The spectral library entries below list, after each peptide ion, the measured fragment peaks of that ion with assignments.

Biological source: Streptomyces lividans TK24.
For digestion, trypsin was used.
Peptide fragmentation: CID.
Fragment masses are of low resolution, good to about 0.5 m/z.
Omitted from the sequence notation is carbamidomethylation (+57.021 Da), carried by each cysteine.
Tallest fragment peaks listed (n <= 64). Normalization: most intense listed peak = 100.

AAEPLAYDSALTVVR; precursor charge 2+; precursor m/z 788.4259
274.1: 20; 275.3: 14;
320.5: 18; 332.2: 17;
333.2: 34; 337.5: 15;
354.0: 23; 367.4: 19;
417.0: 15; 417.7: 19;
474.5: 31 [y4]; 482.8: 25;
484.9: 14; 491.5: 32;
500.6: 16; 525.5: 14 [a6];
538.6: 15; 553.5: 67 [b6];
554.5: 22 [b6 iso1]; 556.5: 28;
562.5: 16; 580.4: 21;
588.4: 14; 609.2: 29;
618.5: 16; 640.5: 28;
644.5: 34; 648.4: 16;
658.6: 24 [y6]; 682.4: 18;
683.5: 23; 703.0: 21;
708.1: 23; 714.4: 17;
716.4: 21 [b7]; 721.7: 19;
743.7: 24; 744.6: 29;
745.5: 23; 752.2: 34;
758.8: 14; 760.7: 20;
764.5: 14; 769.4: 45;
770.2: 40; 771.0: 56;
772.2: 16; 832.6: 16;
860.5: 41 [y8]; 861.6: 46;
872.4: 18; 877.7: 17;
1006.5: 32; 1007.2: 22;
1014.6: 27; 1017.4: 20;
1023.8: 100 [y9]; 1076.6: 16;
1094.6: 43 [y10]; 1095.5: 23 [y10 iso1];
1103.3: 15; 1302.9: 28 [b13];
1304.9: 71 [y12]; 1308.3: 25
Match confidence: high, 99%

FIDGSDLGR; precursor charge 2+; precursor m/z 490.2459
232.1: 1 [y2]; 233.1: 32 [a2];
234.4: 2; 261.2: 21 [b2];
345.3: 2 [y3]; 376.4: 5 [b3];
402.3: 2; 460.4: 4 [y4];
472.3: 4; 473.4: 2;
481.3: 2 [parent-H2O(2+)]; 482.1: 1;
520.3: 1 [b5]; 547.4: 3 [y5];
604.3: 13 [y6]; 605.3: 2 [y6 iso1];
635.3: 2 [b6]; 701.2: 3 [y7-H2O];
719.3: 100 [y7]; 720.3: 27 [y7 iso1];
832.4: 2
Match confidence: high, 99%

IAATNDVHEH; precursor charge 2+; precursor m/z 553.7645
185.1: 41 [b2]; 210.2: 11;
256.7: 11; 267.3: 14;
284.5: 11; 287.4: 16;
329.1: 10; 346.7: 13;
357.6: 13; 377.5: 11;
422.5: 100; 436.5: 18;
439.1: 12; 446.4: 10;
453.8: 25; 462.0: 22 [y8(2+)];
467.6: 14; 473.5: 14;
481.4: 12; 490.9: 14;
494.4: 10; 497.3: 44 [y9(2+)];
498.1: 24; 502.3: 12;
517.6: 16; 519.9: 17;
521.4: 40 [y4]; 525.4: 21;
526.2: 20; 528.4: 11;
535.2: 30; 536.2: 16;
537.6: 17; 540.7: 12;
542.6: 28; 544.8: 35 [parent-H2O(2+)];
561.9: 15; 570.5: 20;
586.6: 18; 636.4: 12 [y5];
640.7: 10; 656.7: 15;
667.3: 18; 675.8: 10;
701.1: 14; 733.9: 10;
736.4: 19; 750.4: 97 [y6];
751.5: 12 [y6 iso1]; 760.4: 10;
794.4: 10; 820.7: 13;
822.6: 15 [b8]; 833.4: 14 [y7-H2O];
851.5: 93 [y7]; 852.5: 28 [y7 iso1];
876.5: 10; 888.4: 16;
904.6: 14; 922.5: 94 [y8];
923.5: 42 [y8 iso1]; 930.6: 13;
951.6: 11 [b9]; 1004.2: 12
Match confidence: high, 99%

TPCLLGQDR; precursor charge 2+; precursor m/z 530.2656
175.1: 10 [y1]; 199.2: 9 [b2];
213.2: 5; 246.2: 11;
273.9: 8; 288.2: 5;
303.1: 5; 308.3: 5;
332.3: 6; 371.6: 9;
382.5: 7; 387.6: 7;
401.3: 8 [y3-NH3]; 411.6: 5;
418.6: 11; 423.0: 8;
426.5: 5; 428.6: 8;
432.1: 11; 441.9: 7;
444.5: 10; 454.2: 5;
472.6: 25; 473.5: 9;
475.5: 52 [y4]; 476.3: 17 [y4 iso1];
477.5: 7; 480.4: 15;
484.6: 9; 486.5: 10;
494.5: 9; 496.1: 10;
497.6: 6; 498.3: 26;
499.0: 8; 502.4: 8;
503.1: 7; 507.8: 5;
511.5: 8; 512.5: 51;
513.2: 29; 513.9: 6;
514.5: 8; 521.4: 29 [parent-H2O(2+)];
557.6: 11; 565.5: 11;
567.5: 14 [b5-H2O]; 574.5: 8;
585.4: 14 [b5]; 588.3: 100 [y5];
589.0: 10; 589.7: 39;
624.4: 5 [b6-H2O]; 644.7: 7;
689.7: 6; 701.6: 17 [y6];
702.5: 15; 741.4: 6;
768.4: 14; 797.8: 5;
814.4: 8; 861.5: 21 [y7];
862.5: 14 [y7 iso1]; 885.7: 6 [b8]
Match confidence: high, 99%

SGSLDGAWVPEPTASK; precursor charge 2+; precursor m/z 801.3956
345.1: 3; 439.4: 4;
460.5: 8 [b5]; 482.6: 3;
502.3: 4; 503.5: 18 [y5];
504.4: 4 [y5 iso1]; 552.3: 12;
570.3: 6 [b7-H2O]; 571.2: 8;
572.3: 3; 584.6: 4;
588.5: 6 [b7]; 589.6: 4;
595.6: 3; 598.5: 4;
616.4: 3; 636.5: 3;
643.3: 3; 659.6: 4;
685.6: 3; 701.7: 4;
711.6: 12; 721.4: 3;
722.4: 3; 724.4: 3;
726.6: 4; 729.4: 100 [y7];
730.4: 48 [y7 iso1]; 731.6: 12;
738.6: 7; 739.7: 4;
746.8: 3; 756.6: 16 [b8-H2O];
757.6: 8 [b8-H2O iso1]; 758.6: 6;
766.4: 6; 767.5: 5;
774.3: 25 [b8]; 775.6: 11;
783.6: 5; 784.3: 12;
785.3: 6; 828.5: 54 [y8];
829.6: 26 [y8 iso1]; 830.5: 9;
837.6: 6; 838.6: 7;
846.7: 3; 855.4: 21 [b9-H2O];
856.5: 13 [b9-H2O iso1]; 873.4: 52 [b9];
874.5: 22 [b9 iso1]; 875.6: 7;
1014.6: 40 [y9]; 1015.7: 20 [y9 iso1];
1016.8: 4; 1071.7: 3;
1081.7: 4 [b11-H2O]; 1086.9: 4;
1099.7: 4 [b11]; 1142.8: 11 [y11];
1143.7: 7 [y11 iso1]; 1144.9: 3
Match confidence: high, 99%